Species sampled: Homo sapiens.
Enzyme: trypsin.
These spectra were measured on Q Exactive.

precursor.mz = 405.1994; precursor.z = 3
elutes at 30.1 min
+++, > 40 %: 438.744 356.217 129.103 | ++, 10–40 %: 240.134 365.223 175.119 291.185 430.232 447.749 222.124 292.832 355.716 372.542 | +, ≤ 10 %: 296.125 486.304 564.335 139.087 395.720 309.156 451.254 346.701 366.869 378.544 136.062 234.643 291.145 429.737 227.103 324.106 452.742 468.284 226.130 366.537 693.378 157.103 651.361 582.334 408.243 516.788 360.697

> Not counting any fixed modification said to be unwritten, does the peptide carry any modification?
Yes. To be listed: cyclisation to pyroglutamate on the N-terminus and phosphorylation on S3.

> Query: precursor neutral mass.
It is 1212.576 Da, since (m/z − 1.00728) × 3 gives that value.

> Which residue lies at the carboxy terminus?
Arginine, i.e. R.

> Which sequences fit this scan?
(pyro)-QKS(ph)PEIHRR (99%)

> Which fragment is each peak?
y1 = 175.119 | y3 = 468.284 | y3(2+) = 234.643 | y4(2+) = 291.185 | b2 = 240.134 | y3-17 = 451.254 | y3-17(2+) = 226.130 | y4-17 = 564.335 | y5-17 = 693.378 | y5-18(2+) = 346.701 | y6-17(2+) = 395.720 | y7-98(2+) = 438.744 | b2-18 = 222.124 | b3-98 = 309.156 | prec-98(3+) = 372.542 | internal PE = 227.103

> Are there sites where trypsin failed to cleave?
2 (after K2 and R8).